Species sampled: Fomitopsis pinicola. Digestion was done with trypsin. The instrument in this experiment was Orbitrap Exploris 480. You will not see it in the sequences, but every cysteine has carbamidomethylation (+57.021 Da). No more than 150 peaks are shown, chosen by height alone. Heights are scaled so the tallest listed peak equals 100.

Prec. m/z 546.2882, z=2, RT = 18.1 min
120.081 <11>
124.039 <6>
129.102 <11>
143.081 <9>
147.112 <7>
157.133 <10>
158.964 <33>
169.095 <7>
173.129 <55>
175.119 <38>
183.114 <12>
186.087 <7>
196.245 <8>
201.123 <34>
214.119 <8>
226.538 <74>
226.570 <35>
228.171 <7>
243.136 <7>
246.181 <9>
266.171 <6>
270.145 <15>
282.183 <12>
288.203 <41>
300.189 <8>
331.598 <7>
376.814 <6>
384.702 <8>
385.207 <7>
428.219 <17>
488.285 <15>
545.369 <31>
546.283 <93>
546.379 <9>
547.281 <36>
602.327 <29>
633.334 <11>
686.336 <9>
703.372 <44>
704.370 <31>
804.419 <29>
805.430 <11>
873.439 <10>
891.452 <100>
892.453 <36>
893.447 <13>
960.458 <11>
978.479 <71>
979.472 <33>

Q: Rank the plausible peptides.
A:
#1 LSSTTNAEIR: 0.99

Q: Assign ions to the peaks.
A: 891.452: y8+ | 978.479: y9+ | 173.129: a2+ | 703.372: y6+ | 288.203: y2+ | 175.119: y1+ | 892.453: y8+ isotope | 201.123: b2+ | 704.370: y6+ isotope | 602.327: y5+ | 804.419: y7+ | 270.145: b3-H2O+ | 488.285: y4+ | 183.114: b2-H2O+ | 873.439: y8-H2O+ | 243.136: int. EI | 186.087: int. NA

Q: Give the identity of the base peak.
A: The ion observed at m/z 891.452 is y8+. It represents the last 8 residues (STTNAEIR), charge 1+.